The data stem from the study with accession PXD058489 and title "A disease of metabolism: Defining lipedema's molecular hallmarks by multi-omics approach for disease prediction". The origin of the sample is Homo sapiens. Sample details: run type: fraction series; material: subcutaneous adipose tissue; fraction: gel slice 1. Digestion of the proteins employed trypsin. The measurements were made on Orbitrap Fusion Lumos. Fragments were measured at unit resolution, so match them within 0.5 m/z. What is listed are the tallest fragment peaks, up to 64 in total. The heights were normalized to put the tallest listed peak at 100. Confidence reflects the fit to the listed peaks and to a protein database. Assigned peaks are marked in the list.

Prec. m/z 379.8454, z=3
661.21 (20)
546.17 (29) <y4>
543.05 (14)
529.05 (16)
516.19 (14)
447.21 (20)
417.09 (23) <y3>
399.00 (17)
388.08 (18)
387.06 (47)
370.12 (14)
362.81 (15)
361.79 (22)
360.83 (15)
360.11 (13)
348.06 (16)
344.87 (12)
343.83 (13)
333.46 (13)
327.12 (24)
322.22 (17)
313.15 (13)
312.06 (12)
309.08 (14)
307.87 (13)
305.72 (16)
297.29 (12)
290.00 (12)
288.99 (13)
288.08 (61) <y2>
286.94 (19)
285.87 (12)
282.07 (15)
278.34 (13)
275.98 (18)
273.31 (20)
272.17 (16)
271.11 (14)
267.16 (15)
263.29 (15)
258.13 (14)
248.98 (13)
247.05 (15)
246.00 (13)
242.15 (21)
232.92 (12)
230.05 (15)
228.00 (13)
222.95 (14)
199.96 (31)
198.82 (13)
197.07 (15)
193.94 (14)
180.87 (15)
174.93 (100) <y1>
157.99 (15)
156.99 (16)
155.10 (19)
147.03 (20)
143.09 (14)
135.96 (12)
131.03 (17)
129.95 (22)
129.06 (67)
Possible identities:
1. M[+15.9949]DKSNEELR - 0.90
Mods: oxidation on M1 | Explained intensity: 17% | Bonds covered: 4 of 8 | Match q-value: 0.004 | Protein match: Laminin subunit beta-1 (LAMB1, P07942) | Residues: 1493-1501 | Protein's organism: Homo sapiens | Residues whose order the peaks leave open: M1-N5